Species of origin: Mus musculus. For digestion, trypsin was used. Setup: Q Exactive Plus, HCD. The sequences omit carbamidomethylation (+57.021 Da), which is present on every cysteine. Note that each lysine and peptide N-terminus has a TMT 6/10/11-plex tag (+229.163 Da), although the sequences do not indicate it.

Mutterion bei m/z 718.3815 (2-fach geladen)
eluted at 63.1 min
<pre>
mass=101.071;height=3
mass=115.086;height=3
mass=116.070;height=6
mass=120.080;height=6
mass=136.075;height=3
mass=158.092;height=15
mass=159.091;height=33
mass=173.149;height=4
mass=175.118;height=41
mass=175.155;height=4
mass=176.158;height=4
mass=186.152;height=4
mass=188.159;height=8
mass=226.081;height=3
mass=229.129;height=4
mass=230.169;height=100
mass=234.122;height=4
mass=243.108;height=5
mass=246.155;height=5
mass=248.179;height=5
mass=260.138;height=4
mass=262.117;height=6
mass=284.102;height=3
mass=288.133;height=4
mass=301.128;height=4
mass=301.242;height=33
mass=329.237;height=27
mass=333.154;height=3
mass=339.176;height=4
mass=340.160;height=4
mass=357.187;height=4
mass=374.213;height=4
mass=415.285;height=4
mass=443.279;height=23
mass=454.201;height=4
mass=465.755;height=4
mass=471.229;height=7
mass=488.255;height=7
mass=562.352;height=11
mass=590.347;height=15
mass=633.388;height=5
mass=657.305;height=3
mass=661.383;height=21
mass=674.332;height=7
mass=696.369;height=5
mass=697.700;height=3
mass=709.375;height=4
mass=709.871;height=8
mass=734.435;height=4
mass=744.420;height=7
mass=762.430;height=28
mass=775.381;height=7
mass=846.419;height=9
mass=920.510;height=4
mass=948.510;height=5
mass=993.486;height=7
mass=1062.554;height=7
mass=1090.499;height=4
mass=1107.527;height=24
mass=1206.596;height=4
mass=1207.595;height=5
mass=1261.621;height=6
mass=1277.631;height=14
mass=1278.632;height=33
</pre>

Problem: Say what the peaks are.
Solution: 175.118: y1 +R; 246.155: y2 +A; 374.213: y3 +Q; 488.255: y4 +N; 674.332: y5 +W; 775.381: y6 +T; 846.419: y7 +A; 993.486: y8 +F; 1107.527: y9 +N; 329.237: b1 +V; 443.279: b2 +N; 590.347: b3 +F; 661.383: b4 +A; 762.430: b5 +T; 948.510: b6 +W; 1062.554: b7 +N; 158.092: y1-NH3; 229.129: y2-NH3; 357.187: y3-NH3; 471.229: y4-NH3; 657.305: y5-NH3; 1090.499: y9-NH3; 744.420: b5-H2O; 301.242: a1; 415.285: a2; 562.352: a3; 633.388: a4; 734.435: a5; 920.510: a6; 709.375: precursor-H2O²⁺; 709.871: precursor-NH3²⁺; 234.122: internal-NF-CO; 243.108: internal-NQ; 260.138: internal-TW-CO; 262.117: internal-NF; 288.133: internal-TW; 301.128: internal-WN; 333.154: internal-NFA; 101.071: imm. Q; 120.080: imm. F; 159.091: imm. W; 230.169: whole tag

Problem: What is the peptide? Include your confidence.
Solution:
#1 VNFATWNQAR (high)

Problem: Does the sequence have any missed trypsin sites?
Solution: The peptide contains none.

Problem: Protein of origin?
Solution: General transcription factor IIF subunit 1 (Gtf2f1, Q3THK3), residues 37 to 46.

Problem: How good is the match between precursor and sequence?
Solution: Expected m/z 718.3858; deviation -6.0 ppm.